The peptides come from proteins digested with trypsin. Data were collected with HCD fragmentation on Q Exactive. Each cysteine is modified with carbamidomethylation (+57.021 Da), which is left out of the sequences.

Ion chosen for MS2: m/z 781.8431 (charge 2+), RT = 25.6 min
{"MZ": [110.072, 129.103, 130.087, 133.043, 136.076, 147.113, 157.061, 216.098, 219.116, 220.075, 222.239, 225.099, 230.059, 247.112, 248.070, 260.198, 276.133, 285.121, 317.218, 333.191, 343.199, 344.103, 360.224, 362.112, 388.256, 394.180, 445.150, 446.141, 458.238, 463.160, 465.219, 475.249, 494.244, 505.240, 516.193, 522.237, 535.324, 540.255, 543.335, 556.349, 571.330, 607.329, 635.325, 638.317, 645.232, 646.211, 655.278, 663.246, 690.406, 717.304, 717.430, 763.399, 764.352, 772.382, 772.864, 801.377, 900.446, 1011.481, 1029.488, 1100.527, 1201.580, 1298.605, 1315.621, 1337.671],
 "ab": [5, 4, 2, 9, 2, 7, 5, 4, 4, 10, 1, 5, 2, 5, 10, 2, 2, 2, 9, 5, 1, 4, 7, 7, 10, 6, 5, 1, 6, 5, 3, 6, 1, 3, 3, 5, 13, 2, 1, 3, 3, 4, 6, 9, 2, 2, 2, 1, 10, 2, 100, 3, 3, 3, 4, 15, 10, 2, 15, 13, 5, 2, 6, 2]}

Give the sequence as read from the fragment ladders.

Precursor m/z 781.8431, charge 2+, neutral mass 1561.672 Da.

Take water plus a proton (19.018) as the start and read the y series from the C-terminus:
y1 147.113: +128.095 = K
y3 360.224: +213.111 = a gap (could be G + R, or N + V, in either order)
y4 475.249: +115.025 = D
y5 638.317: +163.068 = Y
y6 801.377: +163.060 = Y
y7 900.446: +99.069 = V
y8 1029.488: +129.042 = E
y9 1100.527: +71.039 = A
y10 1201.580: +101.053 = T
y11 1315.621: +114.041 = N
Whole peptide (MH+) minus the last y ion: 247.06 = a gap (could be C(+57.02) + S, in either order)

The b series is read from the N-terminus and starts from a proton (1.007):
b2 248.070: +247.063 = a gap (could be C(+57.02) + S, in either order)
b3 362.112: +114.042 = N
b4 463.160: +101.048 = T
b6 663.246: +200.086 = a gap (could be A + E, in either order)

Result: <247.063>NTAEVYYD<213.111>K, incomplete where a mass is shown.

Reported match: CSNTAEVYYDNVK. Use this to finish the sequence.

- C[Carbamidomethyl]S: calculated 247.063, observed 247.063
- NV: calculated 213.111, observed 213.111
Total: 1561.672 Da calculated, 1561.672 Da from the precursor.

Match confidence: secure
Annotated peaks:
801.377,y_6
1029.488,y_8
1100.527,y_9
900.446,y_7
248.070,b_2
220.075,a_2
133.043,a_1
638.317,y_5
362.112,b_3
147.113,y_1
360.224,y_3
475.249,y_4
1315.621,y_11
1201.580,y_10
445.150,b_4-H2O
463.160,b_4
344.103,b_3-H2O
129.103,y_1-H2O
516.193,b_5-H2O
1011.481,y_8-H2O
130.087,y_1-NH3
136.076,imm. Y
645.232,b_6-H2O
646.211,b_6-NH3
230.059,b_2-H2O
663.246,b_6
343.199,y_3-NH3